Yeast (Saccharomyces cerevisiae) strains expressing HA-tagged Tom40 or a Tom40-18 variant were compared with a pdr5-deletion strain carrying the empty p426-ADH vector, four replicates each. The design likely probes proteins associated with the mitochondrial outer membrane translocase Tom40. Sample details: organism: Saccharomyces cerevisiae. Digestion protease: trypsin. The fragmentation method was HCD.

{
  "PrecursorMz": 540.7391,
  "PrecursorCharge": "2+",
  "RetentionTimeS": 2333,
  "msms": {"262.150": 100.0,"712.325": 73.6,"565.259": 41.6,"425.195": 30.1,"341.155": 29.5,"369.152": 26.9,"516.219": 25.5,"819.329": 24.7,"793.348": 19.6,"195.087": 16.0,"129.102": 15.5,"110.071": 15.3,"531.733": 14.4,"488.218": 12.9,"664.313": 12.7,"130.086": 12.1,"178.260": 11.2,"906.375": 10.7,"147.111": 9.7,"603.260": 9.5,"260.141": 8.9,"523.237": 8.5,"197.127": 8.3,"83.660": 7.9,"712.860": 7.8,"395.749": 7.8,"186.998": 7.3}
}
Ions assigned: y(2) (262.150); y(5) (565.259); y(6) (712.325); y(7)^2 (425.195); b(4) (369.152); b(5) (516.219); b(6) (603.260); b(8) (819.329); y(9)-H2O^2 (488.218); a(4) (341.155); parent-H2O^2 (531.733); int GH (195.087); immonium H (110.071)
Best candidate: SSGHFSTDSR
Est. probability: 99%
Alternatives: n/a
Error: +0.4 ppm | Matched intensity: 74% | Precursor neutral mass: 1079.464 Da | Order not shown by the fragments: S1-G3, T7-D8, S9-R10